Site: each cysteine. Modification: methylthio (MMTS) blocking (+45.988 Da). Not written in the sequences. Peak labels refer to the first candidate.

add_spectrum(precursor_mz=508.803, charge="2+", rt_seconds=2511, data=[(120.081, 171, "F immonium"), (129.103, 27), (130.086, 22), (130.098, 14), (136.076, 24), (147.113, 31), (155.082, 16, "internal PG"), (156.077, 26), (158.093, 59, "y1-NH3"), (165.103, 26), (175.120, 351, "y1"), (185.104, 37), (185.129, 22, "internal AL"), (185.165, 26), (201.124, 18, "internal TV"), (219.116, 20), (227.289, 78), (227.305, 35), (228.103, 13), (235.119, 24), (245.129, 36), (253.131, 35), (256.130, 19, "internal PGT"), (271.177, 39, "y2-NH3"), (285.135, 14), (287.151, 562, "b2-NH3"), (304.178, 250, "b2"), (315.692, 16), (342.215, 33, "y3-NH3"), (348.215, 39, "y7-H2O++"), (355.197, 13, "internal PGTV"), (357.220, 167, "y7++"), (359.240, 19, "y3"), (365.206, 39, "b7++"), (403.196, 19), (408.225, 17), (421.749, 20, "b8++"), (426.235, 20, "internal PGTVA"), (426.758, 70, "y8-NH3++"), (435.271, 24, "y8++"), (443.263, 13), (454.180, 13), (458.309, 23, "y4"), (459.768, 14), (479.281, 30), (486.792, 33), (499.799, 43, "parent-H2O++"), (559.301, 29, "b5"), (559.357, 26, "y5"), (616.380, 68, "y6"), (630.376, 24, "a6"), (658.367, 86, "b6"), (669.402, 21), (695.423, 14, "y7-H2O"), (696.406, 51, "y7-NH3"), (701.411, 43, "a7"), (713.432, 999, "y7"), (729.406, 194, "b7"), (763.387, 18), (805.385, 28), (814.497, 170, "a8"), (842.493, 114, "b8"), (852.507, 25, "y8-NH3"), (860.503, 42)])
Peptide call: FRPGTVALR (prob. 99%)
Modifications: none; Chemical formula: C46H77N15O11; Theoretical neutral mass: 1015.5927 Da; Share of listed intensity explained: 84%; Backbone bonds with an ion: 8 of 8; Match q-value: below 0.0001; Stretches of unproven order: none

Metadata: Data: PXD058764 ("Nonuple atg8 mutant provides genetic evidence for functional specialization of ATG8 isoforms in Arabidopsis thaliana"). Origin (species): Arabidopsis thaliana. Sample conditions: strain: Col-0; material: seedlings, 7-day-old; extract: streptavidin pull-down of biotinylated proteins, on-bead trypsin digest. The protease here was trypsin. The mass spectrometer used was Orbitrap Exploris 480, with HCD as the fragmentation method.